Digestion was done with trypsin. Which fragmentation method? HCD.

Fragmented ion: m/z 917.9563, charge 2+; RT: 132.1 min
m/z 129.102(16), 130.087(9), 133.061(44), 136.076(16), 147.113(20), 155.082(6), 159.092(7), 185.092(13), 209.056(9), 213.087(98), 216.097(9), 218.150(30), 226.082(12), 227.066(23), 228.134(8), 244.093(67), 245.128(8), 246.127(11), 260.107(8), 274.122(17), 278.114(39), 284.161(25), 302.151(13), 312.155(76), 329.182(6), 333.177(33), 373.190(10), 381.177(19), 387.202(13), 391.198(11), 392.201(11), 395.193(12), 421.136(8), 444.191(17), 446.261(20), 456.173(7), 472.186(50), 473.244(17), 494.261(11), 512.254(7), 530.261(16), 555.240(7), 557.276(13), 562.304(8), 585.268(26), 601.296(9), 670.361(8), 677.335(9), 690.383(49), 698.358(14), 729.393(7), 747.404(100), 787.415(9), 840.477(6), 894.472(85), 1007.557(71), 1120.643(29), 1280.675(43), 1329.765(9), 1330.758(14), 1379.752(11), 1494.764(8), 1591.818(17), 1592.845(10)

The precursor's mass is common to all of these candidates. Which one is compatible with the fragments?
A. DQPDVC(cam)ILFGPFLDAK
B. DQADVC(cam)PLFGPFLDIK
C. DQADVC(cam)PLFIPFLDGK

Option A.

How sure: 99%
Annotated peaks: 147.113: y1+ | 218.150: y2+ | 333.177: y3+ | 446.261: y4+ | 690.383: y6+ | 747.404: y7+ | 894.472: y8+ | 1007.557: y9+ | 1120.643: y10+ | 1280.675: y11+ | 1379.752: y12+ | 1494.764: y13+ | 1591.818: y14+ | 244.093: b2+ | 456.173: b4+ | 555.240: b5+ | 129.102: y1-H2O+ | 130.087: y1-NH3+ | 729.393: y7-H2O+ | 787.415: y14-H2O++ | 226.082: b2-H2O+ | 227.066: b2-NH3+ | 216.097: a2+ | 155.082: int(GP) | 185.092: int(PD-CO) | 213.087: int(PD) | 245.128: int(PF) | 246.127: int(C(cam)I-CO) | 260.107: int(VC(cam)) | 274.122: int(C(cam)I) | 302.151: int(FGP) | 312.155: int(PDV) | 373.190: int(VC(cam)I) | 472.186: int(PDVC(cam)) | 585.268: int(PDVC(cam)I) | 698.358: int(PDVC(cam)IL)